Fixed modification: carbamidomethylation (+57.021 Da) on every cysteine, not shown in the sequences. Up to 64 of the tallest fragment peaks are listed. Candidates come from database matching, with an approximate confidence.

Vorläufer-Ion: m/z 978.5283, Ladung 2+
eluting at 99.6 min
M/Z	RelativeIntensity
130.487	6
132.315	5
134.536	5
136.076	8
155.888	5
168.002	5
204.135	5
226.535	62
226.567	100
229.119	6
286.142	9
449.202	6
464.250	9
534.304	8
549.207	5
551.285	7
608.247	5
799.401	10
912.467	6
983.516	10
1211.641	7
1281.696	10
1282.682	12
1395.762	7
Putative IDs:
1) LDLGYIANLALTFSPYGK, 90%
Mods: none | Monoisotopic mass: 1955.0404 Da | Precursor error: +0.8 ppm | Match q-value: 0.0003
Peak annotations: {"1281.696": "y12", "799.401": "y7", "983.516": "y9", "464.250": "y4", "286.142": "int(DLG)", "136.076": "imm. Y", "551.285": "y5", "449.202": "int(DLGY)", "229.119": "b2", "204.135": "y2"}

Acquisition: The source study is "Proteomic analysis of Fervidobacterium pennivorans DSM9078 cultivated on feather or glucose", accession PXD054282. Organism of origin: Fervidobacterium pennivorans DSM 9078. The sample: strain: DSM 9078; genome: CP003260. Protein digestion was performed with trypsin. Instrument used: Orbitrap Exploris 480.